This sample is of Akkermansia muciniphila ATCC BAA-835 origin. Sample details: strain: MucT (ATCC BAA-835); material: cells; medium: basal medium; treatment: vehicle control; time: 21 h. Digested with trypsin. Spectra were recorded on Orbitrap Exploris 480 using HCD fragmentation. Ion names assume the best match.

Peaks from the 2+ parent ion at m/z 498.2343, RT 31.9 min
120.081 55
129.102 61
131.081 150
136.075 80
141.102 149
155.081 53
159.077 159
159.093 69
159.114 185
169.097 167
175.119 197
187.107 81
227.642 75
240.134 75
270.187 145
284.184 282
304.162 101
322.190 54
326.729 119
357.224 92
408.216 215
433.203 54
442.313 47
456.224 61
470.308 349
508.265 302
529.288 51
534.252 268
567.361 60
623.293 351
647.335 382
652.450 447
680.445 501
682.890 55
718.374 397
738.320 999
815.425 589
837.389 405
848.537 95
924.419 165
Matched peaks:
* 175.119 = y1
* 322.190 = y2
* 508.265 = y3
* 623.293 = y4
* 738.320 = y5
* 837.389 = y6
* 924.419 = y7
* 159.077 = b2
* 240.134 = b3-H2O
* 131.081 = a2
* 120.081 = immonium F
* 159.093 = immonium W
Candidates, best first:
  ASVDDWFR (0.99)
Mass error: +3.2 ppm
Bond coverage: 7 of 7
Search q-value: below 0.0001
Protein match: Uncharacterized protein (Amuc_1368, B2UKR9)
Observed mass: 994.454 Da
Probable co-eluting peptide: SIRLPIPALTEER, 3+, precursor 498.96. Ions: y2 304.162, b3 357.224, y3 433.203, b4 470.308, y4 534.252, b5 567.361, y5 647.335, b6 680.445, y6 718.374, y7 815.425, b8 848.537